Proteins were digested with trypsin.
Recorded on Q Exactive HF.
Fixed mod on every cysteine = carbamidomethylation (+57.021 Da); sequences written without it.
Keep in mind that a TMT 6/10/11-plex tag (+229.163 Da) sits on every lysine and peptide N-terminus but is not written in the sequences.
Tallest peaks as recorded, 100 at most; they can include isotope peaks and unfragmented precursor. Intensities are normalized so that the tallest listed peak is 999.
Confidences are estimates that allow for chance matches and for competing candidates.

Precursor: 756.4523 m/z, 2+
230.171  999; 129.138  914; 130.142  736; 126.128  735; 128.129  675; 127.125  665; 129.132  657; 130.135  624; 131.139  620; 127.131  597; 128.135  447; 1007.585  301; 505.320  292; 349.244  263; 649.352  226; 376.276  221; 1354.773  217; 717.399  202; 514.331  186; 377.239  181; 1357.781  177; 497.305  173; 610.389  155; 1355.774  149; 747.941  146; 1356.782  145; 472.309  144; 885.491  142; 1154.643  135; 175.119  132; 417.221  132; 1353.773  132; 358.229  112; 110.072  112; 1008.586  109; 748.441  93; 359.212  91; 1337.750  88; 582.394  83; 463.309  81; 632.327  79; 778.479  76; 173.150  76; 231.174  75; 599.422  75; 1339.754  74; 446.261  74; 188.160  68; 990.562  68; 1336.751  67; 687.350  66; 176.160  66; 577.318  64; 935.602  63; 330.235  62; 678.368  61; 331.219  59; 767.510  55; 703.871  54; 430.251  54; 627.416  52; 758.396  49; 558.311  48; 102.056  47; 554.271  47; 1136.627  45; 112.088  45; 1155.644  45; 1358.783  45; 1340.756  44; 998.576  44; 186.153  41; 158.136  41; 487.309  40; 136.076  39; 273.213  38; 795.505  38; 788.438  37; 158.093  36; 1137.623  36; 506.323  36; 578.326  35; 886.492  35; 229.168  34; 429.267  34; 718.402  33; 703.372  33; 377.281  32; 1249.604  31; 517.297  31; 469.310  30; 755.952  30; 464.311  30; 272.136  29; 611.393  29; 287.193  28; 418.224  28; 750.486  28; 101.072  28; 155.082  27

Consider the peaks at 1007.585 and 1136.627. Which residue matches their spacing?
The spacing of 129.042 matches glutamate (E), whose residue mass is 129.043.

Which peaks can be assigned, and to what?
376.276: y1 +K; 505.320: y2 +E; 717.399: y4 +PD; 788.438: y5 +A; 885.491: y6 +P; 998.576: y7 +L; 358.229: b1 +Q; 514.331: b2 +R; 627.416: b3 +L; 795.505: b5 +PA; 1007.585: b7 +PD; 1136.627: b8 +E; 487.309: y2-H2O; 497.305: b2-NH3; 610.389: b3-NH3; 778.479: b5-NH3; 990.562: b7-NH3; 330.235: a1; 599.422: a3; 767.510: a5; 747.941: p-NH3²⁺; 101.072: imm Q; 102.056: imm E; 112.088: imm R-NH3; 230.171: tag ion; 126.128: reporter ion; 127.125: reporter ion; 127.131: reporter ion; 128.129: reporter ion; 128.135: reporter ion; 129.132: reporter ion; 129.138: reporter ion; 130.135: reporter ion; 130.142: reporter ion; 131.139: reporter ion; 231.174: tag ion iso1; 377.281: y1 iso1; 506.323: y2 iso1; 611.393: b3-NH3 iso1; 718.402: y4 iso1; 748.441: p-NH3²⁺ iso1; 886.492: y6 iso1; 1008.586: b7 iso1; 1137.623: b8 iso1

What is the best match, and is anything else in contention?
QRLPAPDEK
Reliability: 99%

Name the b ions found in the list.
b1, b2, b3, b5, b7 and b8.

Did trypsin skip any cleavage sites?
1, after R2.